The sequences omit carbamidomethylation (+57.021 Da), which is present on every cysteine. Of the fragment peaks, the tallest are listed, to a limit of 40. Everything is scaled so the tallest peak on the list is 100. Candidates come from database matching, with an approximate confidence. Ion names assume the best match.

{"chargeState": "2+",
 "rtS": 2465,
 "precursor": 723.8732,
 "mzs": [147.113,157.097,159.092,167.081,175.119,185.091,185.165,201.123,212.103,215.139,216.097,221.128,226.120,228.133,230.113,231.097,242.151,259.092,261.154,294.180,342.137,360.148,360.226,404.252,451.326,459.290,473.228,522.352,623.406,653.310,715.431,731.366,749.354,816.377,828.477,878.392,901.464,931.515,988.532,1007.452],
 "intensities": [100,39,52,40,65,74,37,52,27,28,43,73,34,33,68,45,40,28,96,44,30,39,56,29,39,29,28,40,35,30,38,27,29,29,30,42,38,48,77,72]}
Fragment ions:
* 175.12 = y1
* 216.10 = b3
* 342.14 = b5-H2O
* 360.15 = b5
* 828.48 = y7
* 988.53 = y8
Likeliest peptide: AGSGSVCLALDQLR (90%)
Modified residues: only the fixed ones | Molecular formula: C59H103N19O21S | Calculated monoisotopic mass: 1445.7297 Da | Bonds covered: 5 of 13 | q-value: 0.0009 | Protein match: Spermatogenesis-associated protein 24 (SPATA24, Q86W54) | Position in protein: 10-23 | Taxon: Homo sapiens | Stretches of unproven order: A1-S3, G4-S5, L8-L13

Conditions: This one is from Homo sapiens. The sample: material: whole ejaculate; clinical group: healthy normozoospermic fertile. Proteins were cut into peptides with trypsin. The instrument used was Q Exactive HF.